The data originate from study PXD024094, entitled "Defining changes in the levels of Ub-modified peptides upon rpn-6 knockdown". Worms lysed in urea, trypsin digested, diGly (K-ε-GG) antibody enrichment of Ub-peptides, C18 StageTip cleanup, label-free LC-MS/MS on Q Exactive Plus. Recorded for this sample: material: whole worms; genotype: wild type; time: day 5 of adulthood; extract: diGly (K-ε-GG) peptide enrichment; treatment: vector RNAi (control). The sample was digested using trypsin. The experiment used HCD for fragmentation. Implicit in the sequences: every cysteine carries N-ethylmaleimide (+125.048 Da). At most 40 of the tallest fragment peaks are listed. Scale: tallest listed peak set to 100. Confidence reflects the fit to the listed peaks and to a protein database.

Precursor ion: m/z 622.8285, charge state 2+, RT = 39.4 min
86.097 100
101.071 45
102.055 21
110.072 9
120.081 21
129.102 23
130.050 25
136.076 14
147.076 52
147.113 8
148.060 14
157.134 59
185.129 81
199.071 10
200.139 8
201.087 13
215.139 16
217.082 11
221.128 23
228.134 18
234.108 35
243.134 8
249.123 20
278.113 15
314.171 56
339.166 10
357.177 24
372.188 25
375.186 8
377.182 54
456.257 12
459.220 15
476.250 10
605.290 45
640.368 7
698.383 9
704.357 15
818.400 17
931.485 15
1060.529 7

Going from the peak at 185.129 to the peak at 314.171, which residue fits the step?
Spacing 129.042 -> glutamate (E), residue mass 129.043.

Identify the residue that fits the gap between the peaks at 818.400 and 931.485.
It works out to 113.085, which fits leucine or isoleucine (L/I) (residue mass 113.084).

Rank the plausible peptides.
LAELNVK(gg)ESQ
Probability correct: 98%

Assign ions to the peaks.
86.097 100 immonium L/I
101.071 45 immonium Q
102.055 21 immonium E
110.072 9 ?
120.081 21 ?
129.102 23 ?
130.050 25 y(1)-17
136.076 14 ?
147.076 52 y(1)
147.113 8 ?
148.060 14 ?
157.134 59 a(2)
185.129 81 b(2)
199.071 10 ?
200.139 8 LN-28 internal
201.087 13 AE internal
215.139 16 EL-28 internal
217.082 11 y(2)-17
221.128 23 ?
228.134 18 LN internal
234.108 35 y(2)
243.134 8 EL internal
249.123 20 ?
278.113 15 ?
314.171 56 b(3)
339.166 10 ELN-18 internal
357.177 24 ELN internal
372.188 25 K(gg)E internal
375.186 8 ?
377.182 54 ?
456.257 12 NVK(gg) internal
459.220 15 K(gg)ES internal
476.250 10 ?
605.290 45 y(4)
640.368 7 b(6)
698.383 9 ?
704.357 15 y(5)
818.400 17 y(6)
931.485 15 y(7)
1060.529 7 y(8)

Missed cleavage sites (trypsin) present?
Missed sites: 0.